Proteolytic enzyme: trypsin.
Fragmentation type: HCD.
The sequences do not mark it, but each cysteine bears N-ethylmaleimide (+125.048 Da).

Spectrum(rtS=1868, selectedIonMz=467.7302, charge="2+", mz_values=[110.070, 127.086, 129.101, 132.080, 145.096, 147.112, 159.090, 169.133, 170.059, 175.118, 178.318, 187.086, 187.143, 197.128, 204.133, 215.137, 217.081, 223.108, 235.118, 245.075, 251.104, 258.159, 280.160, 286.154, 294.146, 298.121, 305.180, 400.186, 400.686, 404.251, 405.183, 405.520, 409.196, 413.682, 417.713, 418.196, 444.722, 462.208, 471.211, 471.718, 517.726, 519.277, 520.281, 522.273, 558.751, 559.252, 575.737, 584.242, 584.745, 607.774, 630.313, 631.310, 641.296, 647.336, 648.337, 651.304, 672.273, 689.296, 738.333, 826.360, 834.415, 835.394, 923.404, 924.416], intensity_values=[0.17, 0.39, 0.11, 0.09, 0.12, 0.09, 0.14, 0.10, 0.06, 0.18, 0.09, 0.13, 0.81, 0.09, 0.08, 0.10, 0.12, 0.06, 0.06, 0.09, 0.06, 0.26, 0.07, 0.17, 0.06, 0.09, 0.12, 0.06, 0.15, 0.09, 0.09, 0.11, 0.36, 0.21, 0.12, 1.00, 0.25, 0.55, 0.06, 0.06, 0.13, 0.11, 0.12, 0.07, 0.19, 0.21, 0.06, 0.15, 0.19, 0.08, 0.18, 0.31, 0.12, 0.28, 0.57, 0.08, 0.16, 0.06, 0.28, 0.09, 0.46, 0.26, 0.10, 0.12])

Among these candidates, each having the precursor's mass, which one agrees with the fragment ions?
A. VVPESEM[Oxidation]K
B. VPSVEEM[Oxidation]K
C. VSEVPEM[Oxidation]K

(B)

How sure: 0.98
Matched peaks: {"147.112": "y1", "294.146": "y2", "651.304": "y5", "738.333": "y6", "835.394": "y7", "418.196": "y7(2+)", "197.128": "b2", "129.101": "y1-H2O", "405.183": "y3-H2O", "409.196": "y7-H2O(2+)", "169.133": "a2"}